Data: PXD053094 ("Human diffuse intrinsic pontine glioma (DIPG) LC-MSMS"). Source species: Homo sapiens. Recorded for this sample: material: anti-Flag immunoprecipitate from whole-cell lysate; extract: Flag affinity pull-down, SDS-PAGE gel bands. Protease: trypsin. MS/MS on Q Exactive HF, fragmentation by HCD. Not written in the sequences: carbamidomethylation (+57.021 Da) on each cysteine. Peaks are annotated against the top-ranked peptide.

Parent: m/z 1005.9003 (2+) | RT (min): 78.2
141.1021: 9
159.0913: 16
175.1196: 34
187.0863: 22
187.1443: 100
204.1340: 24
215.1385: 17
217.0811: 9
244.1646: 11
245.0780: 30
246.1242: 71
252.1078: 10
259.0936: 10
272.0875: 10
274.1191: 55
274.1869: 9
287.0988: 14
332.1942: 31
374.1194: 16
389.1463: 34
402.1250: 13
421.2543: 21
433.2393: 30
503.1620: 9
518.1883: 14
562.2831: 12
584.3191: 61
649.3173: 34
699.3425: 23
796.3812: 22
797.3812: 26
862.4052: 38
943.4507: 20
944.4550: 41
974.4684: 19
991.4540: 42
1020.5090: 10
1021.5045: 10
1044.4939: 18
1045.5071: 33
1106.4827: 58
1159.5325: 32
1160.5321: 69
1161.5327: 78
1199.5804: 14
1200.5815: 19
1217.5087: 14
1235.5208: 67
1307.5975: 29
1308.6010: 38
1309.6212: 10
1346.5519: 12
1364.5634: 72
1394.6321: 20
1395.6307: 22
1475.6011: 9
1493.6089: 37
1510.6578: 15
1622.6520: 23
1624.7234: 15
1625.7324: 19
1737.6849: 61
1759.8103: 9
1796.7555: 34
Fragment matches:
imm. W	159.0913
y1	175.1196
int DE-CO	217.0811
int DE	245.0780
a2	246.1242
int EE	259.0936
b2	274.1191
y2	274.1869
int DEE	374.1194
b3	389.1463
y3	421.2543
int DEEE	503.1620
b4	518.1883
y4	584.3191
y5	699.3425
y6	862.4052
y7	991.4540
y8	1106.4827
y9-H2O	1217.5087
y9	1235.5208
y10-H2O	1346.5519
y10	1364.5634
y11-H2O	1475.6011
y11	1493.6089
y12	1622.6520
y13	1737.6849
Rank 1: SWDEEEEDEYDYFVR [99%]
Chemical formula: C89H115N19O35 | Theoretical neutral mass: 2009.7803 Da | Precursor error: +2.9 ppm | Share of listed intensity explained: 47% | Bonds covered: 13 of 14 | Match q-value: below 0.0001 | Protein's organism: Homo sapiens | Neutral mass: 2009.786 Da | Order not fixed by the main ion series: S1-W2